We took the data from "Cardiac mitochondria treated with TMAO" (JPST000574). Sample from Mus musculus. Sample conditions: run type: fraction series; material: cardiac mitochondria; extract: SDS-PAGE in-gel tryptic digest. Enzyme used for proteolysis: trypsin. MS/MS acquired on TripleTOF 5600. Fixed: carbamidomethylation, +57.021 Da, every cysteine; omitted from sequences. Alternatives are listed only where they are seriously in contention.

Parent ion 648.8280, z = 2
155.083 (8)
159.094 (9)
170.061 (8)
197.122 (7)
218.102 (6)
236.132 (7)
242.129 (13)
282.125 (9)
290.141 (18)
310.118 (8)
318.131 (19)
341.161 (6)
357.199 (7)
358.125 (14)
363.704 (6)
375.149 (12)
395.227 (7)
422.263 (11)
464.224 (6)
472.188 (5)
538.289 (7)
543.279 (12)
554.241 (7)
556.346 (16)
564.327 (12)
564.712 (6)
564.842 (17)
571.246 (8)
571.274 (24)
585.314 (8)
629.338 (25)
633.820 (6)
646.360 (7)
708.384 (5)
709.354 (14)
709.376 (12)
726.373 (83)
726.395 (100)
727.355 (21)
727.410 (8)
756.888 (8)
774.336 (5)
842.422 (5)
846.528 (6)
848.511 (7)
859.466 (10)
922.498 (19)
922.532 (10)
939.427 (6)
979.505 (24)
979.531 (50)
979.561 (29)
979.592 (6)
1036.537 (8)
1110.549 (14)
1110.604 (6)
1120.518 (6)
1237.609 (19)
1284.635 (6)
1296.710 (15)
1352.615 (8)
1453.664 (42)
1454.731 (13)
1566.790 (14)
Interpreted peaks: y6 629.338, y7 726.395, y7^2 363.704, y9 922.498, y10 979.531, b2 318.131, b3 375.149, b5 571.274, y7-18 708.384, y7-17 709.354, a5 543.279, imm. W 159.094
Sequence: WMGPVPPTANAR (90%)
Molecular formula: C58H89N17O15S; Calculated mass: 1295.6445 Da; Precursor error: -2.3 ppm; Share of listed intensity explained: 32%; Backbone bonds with an ion: 4 of 11; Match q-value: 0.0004